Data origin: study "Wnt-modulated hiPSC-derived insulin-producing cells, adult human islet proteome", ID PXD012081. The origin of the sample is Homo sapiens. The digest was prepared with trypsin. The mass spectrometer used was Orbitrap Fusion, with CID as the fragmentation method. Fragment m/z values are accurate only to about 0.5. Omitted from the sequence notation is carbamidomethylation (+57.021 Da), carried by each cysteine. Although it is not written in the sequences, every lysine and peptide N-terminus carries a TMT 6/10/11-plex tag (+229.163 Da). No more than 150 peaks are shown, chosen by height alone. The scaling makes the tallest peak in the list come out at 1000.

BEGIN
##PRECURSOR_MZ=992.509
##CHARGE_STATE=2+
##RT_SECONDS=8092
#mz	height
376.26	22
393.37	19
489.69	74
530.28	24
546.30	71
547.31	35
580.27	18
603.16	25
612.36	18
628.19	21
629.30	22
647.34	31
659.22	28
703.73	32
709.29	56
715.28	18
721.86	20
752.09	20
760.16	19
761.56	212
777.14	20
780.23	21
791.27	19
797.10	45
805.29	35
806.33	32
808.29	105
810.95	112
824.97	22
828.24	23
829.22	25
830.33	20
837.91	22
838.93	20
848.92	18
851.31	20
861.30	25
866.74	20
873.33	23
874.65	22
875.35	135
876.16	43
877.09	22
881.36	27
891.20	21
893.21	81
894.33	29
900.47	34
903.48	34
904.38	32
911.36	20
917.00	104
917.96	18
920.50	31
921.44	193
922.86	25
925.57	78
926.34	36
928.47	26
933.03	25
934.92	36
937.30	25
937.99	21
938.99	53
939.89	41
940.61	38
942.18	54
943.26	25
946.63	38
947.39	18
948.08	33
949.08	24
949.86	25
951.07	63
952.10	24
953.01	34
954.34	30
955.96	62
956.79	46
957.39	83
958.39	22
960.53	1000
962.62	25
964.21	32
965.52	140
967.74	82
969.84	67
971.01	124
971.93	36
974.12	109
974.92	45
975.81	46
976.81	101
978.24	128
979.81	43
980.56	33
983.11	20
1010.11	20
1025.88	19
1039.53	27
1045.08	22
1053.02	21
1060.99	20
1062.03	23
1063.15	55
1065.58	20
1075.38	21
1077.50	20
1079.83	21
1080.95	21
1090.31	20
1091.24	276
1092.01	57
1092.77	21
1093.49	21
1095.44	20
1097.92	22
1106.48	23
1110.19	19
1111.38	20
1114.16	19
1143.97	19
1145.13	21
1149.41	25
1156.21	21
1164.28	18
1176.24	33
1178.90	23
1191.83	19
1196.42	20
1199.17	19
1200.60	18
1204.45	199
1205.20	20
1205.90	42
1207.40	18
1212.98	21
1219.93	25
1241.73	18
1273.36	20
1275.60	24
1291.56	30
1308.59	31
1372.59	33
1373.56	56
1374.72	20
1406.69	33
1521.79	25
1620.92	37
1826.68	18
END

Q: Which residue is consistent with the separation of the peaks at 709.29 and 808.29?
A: A gap of 99.00 fits valine (V), residue mass 99.07.

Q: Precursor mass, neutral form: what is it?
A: Computed: 1983.003 Da. Method: (m/z − 1.00728) × 2.

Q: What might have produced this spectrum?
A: HNVEVLGILSDDVETD
Posterior probability: 0.99

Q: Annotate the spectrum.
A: b4 at 709.29 | b12(2+) at 761.56 | b5 at 808.29 | b13(2+) at 810.95 | b14(2+) or y8-H2O at 875.35 | y8 at 893.21 | y8+i at 894.33 | b6-H2O at 903.48 | b15-H2O(2+) at 917.00 | b6 at 921.44 | b7-H2O at 960.53 | b7 at 978.24 | b8 at 1091.24 | b9 at 1204.45 | y12 at 1275.60 | b10 at 1291.56 | b11 at 1406.69 | b12 at 1521.79

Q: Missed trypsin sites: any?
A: Count: 0.

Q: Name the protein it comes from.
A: Eukaryotic peptide chain release factor GTP-binding subunit ERF3A (GSPT1, P15170), residues 339 to 354.

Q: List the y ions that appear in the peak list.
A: y8 and y12.

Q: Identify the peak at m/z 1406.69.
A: m/z 1406.69 corresponds to b11, i.e. the first 11 residues (HNVEVLGILSD), charge 1+.